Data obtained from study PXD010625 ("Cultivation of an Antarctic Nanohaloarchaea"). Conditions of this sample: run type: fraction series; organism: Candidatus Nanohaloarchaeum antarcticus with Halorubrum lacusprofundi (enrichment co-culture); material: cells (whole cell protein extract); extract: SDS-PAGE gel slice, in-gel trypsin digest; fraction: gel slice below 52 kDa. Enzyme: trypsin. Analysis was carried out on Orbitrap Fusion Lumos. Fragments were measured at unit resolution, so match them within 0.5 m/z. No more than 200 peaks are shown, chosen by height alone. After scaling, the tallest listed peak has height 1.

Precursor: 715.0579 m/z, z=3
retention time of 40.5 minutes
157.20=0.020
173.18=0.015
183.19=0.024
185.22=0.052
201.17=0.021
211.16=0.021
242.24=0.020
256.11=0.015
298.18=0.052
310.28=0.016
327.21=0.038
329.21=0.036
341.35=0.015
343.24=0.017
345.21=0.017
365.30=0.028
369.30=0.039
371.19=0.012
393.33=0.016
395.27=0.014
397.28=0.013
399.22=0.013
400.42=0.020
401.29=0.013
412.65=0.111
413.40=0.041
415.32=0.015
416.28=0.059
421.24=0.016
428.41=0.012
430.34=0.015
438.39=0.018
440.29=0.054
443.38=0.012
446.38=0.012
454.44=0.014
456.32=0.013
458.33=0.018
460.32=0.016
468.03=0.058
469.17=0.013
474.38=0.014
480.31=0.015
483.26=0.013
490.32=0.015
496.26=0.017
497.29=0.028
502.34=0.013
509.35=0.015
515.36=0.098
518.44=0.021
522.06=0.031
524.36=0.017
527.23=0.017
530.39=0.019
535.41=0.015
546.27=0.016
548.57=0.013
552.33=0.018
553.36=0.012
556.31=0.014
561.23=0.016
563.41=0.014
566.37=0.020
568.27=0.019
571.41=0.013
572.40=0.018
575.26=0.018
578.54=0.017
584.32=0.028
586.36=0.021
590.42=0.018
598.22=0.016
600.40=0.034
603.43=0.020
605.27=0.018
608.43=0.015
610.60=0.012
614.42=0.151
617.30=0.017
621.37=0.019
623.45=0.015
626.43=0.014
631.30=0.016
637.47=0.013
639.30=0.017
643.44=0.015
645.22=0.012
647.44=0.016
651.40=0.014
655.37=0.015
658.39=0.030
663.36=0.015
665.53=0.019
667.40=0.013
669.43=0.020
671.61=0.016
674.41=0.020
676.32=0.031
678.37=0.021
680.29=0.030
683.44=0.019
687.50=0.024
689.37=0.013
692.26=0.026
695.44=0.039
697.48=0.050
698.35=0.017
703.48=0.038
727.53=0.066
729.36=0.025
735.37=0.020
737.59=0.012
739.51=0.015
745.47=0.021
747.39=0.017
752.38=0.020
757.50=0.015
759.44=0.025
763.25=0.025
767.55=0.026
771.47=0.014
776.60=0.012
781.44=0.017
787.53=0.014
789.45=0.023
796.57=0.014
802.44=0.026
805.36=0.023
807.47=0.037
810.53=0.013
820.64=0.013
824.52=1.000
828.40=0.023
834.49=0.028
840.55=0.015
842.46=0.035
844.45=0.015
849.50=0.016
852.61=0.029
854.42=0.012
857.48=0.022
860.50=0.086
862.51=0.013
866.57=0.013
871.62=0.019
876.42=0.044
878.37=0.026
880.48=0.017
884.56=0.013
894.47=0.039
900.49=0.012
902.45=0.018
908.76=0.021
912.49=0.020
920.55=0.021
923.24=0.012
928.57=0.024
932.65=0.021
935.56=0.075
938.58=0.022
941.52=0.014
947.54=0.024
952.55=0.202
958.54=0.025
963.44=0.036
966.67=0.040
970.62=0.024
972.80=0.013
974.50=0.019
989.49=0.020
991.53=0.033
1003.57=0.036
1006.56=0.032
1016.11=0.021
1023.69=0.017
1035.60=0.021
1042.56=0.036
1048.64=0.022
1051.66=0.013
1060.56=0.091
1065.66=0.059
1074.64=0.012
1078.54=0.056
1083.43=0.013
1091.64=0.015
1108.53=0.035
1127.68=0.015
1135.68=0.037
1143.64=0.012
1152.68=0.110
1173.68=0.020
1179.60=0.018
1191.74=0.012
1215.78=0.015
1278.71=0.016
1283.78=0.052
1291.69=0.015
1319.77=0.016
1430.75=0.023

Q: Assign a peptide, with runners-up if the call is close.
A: ALLAAGSEFMSLQPIVVSGPR
Match probability: 99%
Next best: none close

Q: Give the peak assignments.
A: 824.52 (y_8+); 952.55 (y_9+); 614.42 (y_6+); 412.65 (y_8++); 1152.68 (y_11+); 515.36 (y_5+); 1060.56 (b_11-H2O+); 860.50 (b_9+); 935.56 (y_9-NH3+); 727.53 (y_7+); 416.28 (y_4+); 1065.66 (y_10+); 1078.54 (b_11+); 440.29 (b_5+); 185.22 (b_2+); 298.18 (b_3+); 1283.78 (y_12+); 695.44 (b_8-H2O+); 369.30 (b_4+); 807.47 (y_8-NH3+); 329.21 (y_3+); 842.46 (b_9-H2O+); 991.53 (b_10+); 852.61 (y_16++); 584.32 (b_7+); 1430.75 (y_13+); 566.37 (b_7-H2O+)